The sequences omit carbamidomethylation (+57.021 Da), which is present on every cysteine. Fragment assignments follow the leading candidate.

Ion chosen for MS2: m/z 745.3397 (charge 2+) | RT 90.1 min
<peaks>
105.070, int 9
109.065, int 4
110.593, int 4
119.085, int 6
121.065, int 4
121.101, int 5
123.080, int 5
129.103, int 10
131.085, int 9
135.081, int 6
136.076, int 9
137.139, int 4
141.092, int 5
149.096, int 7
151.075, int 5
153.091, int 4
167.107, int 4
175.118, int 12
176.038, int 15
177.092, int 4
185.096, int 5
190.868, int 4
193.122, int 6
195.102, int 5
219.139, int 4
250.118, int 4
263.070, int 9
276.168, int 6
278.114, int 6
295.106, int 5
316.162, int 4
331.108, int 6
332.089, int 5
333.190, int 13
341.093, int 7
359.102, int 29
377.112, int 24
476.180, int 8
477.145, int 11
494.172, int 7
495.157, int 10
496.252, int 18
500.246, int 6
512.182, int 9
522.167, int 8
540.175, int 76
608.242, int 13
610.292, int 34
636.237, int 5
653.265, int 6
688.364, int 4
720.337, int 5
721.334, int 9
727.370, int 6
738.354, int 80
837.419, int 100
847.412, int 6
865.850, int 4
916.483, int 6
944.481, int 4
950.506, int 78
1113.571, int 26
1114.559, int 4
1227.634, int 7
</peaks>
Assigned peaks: y1 +R = 175.118, y2 +T = 276.168, y3 +G = 333.190, y4 +Y = 496.252, y5 +N = 610.292, y6 +Q = 738.354, y7 +V = 837.419, y8 +L = 950.506, y9 +Y = 1113.571, y10 +N = 1227.634, b1 +(fo)-M(ox) = 176.038, b2 +S = 263.070, b3 +N = 377.112, b4 +Y = 540.175, b5 +L = 653.265, y3-NH3 = 316.162, y6-H2O = 720.337, y6-NH3 = 721.334, b3-H2O = 359.102, b4-CH4SO = 476.180, b4-H2O = 522.167, b5-NH3 = 636.237, a4 = 512.182, int. NY-CO = 250.118, int. NY = 278.114, immonium Y = 136.076
Peptide call: (fo)-M(ox)SNYLVQNYGTR
Posterior probability: 90%
Mods: formylation on the N-terminus and oxidation on M1
Calculated monoisotopic mass: 1488.6667 Da
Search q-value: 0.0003
Source protein: Glycerol-3-phosphate dehydrogenase, mitochondrial (GUT2, P32191)
Taxon: Saccharomyces cerevisiae

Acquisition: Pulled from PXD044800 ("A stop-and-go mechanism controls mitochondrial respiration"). The sample was taken from Saccharomyces cerevisiae. Sample conditions: material: mitochondria. Enzyme: trypsin. Acquired on Orbitrap Exploris 480.